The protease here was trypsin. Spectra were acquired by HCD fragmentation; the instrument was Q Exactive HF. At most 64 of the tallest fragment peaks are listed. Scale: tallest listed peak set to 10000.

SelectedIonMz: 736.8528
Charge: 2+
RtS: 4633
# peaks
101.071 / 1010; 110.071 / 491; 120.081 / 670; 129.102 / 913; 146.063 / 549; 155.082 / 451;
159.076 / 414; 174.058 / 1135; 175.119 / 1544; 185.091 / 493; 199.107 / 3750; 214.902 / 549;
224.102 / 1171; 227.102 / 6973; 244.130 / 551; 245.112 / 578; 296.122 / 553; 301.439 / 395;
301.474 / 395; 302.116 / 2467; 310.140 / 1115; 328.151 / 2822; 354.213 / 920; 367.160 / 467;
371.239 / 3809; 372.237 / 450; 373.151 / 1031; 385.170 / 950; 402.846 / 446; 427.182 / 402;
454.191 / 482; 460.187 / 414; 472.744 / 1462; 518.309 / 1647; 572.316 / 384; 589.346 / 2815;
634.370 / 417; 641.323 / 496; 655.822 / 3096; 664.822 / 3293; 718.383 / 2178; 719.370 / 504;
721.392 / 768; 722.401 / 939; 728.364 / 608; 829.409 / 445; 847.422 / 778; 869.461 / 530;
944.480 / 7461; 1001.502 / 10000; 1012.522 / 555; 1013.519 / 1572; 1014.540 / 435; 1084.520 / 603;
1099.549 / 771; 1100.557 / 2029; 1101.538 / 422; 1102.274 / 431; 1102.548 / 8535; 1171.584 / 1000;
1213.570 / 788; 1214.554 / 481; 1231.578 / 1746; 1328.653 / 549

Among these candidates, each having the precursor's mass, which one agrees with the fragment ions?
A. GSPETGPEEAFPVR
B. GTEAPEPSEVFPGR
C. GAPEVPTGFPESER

Answer: A

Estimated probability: 0.99
Identified fragments: Imm-F (120.081); int GP (155.082); int TG (159.076); y1 (175.119); int SP (185.091); int PE-CO (199.107); b3-H2O (224.102); int PE (227.102); int PET-H2O (310.140); int PET (328.151); y3-NH3 (354.213); y3 (371.239); int PETG (385.170); int PEEA (427.182); b5-H2O (454.191); y8²⁺ (472.744); y4 (518.309); y5-NH3 (572.316); y5 (589.346); y12-H2O²⁺ (655.822); y12²⁺ (664.822); y6 (718.383); y7-H2O (829.409); y7 (847.422); y8 (944.480); y9 (1001.502); y10 (1102.548); y11-H2O (1213.570); y11-NH3 (1214.554); y11 (1231.578); y12 (1328.653)